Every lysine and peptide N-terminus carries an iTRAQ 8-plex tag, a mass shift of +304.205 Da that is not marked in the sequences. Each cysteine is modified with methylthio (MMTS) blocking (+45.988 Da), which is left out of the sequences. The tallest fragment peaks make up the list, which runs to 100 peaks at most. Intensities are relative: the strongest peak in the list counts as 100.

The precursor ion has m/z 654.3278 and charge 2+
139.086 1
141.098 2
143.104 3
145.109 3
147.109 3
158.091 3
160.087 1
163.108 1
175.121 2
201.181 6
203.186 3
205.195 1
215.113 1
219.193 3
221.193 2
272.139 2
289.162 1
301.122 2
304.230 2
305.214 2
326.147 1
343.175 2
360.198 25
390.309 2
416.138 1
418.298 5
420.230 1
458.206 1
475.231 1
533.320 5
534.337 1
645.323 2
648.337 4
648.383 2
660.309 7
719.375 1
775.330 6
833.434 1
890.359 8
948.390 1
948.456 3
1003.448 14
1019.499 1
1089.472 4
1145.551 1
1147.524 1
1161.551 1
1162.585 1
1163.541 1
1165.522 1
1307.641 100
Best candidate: LDDANDAGGR - very strong
Formula: C45[13C]7H86N17[15N]O21
Calculated monoisotopic mass: 1306.6420 Da
Precursor error: -0.7 ppm
Precursor neutral mass: 1306.641 Da
Residues whose order the peaks leave open: none
Assignments:
y1-NH3	158.09
y1	175.12
y2-NH3	215.11
y3-NH3	272.14
y3	289.16
intact tag	305.21
y4-NH3	343.18
y4	360.20
a1	390.31
b1	418.30
y5-NH3	458.21
y5	475.23
b2	533.32
precursor-H2O++	645.32
y7	660.31
b4	719.38
y8	775.33
b5	833.43
y9	890.36
b6	948.46
b7	1019.50

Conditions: Source organism: Homo sapiens. The study examines how the proteome of the human lung adenocarcinoma cell line Calu-3 changes on SARS-CoV-2 infection. Infection was done with and without calpeptin, a cysteine protease inhibitor that acts on the viral protease Mpro and on host cathepsin L and calpain. Each sample was fractionated, apparently by cation exchange, and the fractions were analysed by LC-MS/MS. The sample: strain: Calu-3; material: cells. Enzymatic digestion was performed using trypsin. MS instrument: TripleTOF 5600.